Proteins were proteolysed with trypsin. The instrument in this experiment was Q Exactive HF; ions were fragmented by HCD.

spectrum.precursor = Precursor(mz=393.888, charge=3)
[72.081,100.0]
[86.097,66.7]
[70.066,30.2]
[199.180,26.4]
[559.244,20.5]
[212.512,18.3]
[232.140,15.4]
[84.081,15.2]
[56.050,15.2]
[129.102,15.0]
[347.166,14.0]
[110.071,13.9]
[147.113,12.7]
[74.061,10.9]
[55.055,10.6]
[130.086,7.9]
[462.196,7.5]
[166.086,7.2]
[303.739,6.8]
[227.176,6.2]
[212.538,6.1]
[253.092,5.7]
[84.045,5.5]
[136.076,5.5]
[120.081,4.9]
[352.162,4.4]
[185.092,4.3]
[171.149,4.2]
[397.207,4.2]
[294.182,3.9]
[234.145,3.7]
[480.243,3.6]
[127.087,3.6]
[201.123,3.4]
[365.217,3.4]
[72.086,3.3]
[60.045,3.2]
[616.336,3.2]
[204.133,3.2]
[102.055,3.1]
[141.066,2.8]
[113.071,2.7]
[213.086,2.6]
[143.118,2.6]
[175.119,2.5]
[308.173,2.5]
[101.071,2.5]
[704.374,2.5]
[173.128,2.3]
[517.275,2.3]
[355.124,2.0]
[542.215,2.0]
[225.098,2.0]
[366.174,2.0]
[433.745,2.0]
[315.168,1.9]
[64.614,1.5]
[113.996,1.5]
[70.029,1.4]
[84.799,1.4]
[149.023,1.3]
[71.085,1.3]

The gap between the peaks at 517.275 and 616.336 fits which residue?
Observed difference: 99.061. Matching residue: valine (V). Residue mass: 99.068.

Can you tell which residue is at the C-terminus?
Lysine, written K.

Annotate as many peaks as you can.
72.08 imm. V; 86.10 imm. L/I; 84.08 imm. K-NH3; 129.10 y1-H2O; 110.07 imm. H; 147.11 y1; 74.06 y1++; 130.09 y1-NH3; 253.09 int(DH); 84.05 imm. Q-NH3; 352.16 int(VDH); 171.15 a2; 480.24 b9-NH3++; 365.22 y7++; 616.34 y6; 204.13 y2; 101.07 imm. Q; 517.28 y5; 225.10 int(DH-CO); 366.17 int(DHL); 433.75 y8++; 315.17 y3-NH3

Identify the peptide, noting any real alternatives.
- VVDHLVANQGK (secure, 99%)

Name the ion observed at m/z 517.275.
It is y5 at m/z 517.275: the last 5 residues (ANQGK), charge 1+.

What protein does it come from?
UDP-N-acetylmuramoyl-tripeptide--D-alanyl-D-alanine ligase (murF, A0ABN9YU68), residues 438 to 448.

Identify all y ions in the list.
y1, y2, y5, y6, y7 and y8.

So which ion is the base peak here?
The peak at m/z 72.081 is imm. V: the immonium ion of valine.